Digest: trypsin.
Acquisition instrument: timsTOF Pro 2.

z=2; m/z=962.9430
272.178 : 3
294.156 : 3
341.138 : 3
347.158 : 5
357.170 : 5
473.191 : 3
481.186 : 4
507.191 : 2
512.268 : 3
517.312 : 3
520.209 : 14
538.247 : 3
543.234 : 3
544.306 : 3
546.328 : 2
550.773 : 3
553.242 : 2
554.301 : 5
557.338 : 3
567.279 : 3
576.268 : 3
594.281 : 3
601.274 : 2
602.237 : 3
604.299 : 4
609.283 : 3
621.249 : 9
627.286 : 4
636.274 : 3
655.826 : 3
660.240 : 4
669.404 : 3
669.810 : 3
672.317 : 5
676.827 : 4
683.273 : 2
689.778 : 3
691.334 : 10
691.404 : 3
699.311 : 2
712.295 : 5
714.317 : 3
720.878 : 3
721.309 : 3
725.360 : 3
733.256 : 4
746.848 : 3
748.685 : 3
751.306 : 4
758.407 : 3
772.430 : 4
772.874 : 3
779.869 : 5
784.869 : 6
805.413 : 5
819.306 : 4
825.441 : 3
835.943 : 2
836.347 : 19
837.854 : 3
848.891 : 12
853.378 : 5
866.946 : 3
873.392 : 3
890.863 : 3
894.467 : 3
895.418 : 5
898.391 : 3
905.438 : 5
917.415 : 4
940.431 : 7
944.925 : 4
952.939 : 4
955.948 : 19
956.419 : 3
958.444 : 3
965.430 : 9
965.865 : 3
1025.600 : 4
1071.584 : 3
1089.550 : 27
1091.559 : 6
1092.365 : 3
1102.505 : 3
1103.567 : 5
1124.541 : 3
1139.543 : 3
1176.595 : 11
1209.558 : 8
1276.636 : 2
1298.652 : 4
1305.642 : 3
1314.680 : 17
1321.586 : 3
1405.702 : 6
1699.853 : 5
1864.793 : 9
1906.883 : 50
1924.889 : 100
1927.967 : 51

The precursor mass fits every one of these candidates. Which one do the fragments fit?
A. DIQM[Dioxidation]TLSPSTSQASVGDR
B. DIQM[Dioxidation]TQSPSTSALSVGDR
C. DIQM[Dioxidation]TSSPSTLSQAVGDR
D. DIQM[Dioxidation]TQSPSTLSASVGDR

Answer: D (DIQM[Dioxidation]TQSPSTLSASVGDR).

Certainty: 0.90
Annotated peaks:
m/z 357.170: b3
m/z 520.209: b4
m/z 604.299: y6
m/z 621.249: b5
m/z 691.334: y7
m/z 784.869: y15++
m/z 819.306: b7-NH3
m/z 836.347: b7
m/z 848.891: y16++
m/z 905.438: y17++
m/z 1089.550: y11
m/z 1176.595: y12
m/z 1321.586: b12
m/z 1405.702: y14
m/z 1924.889: precursor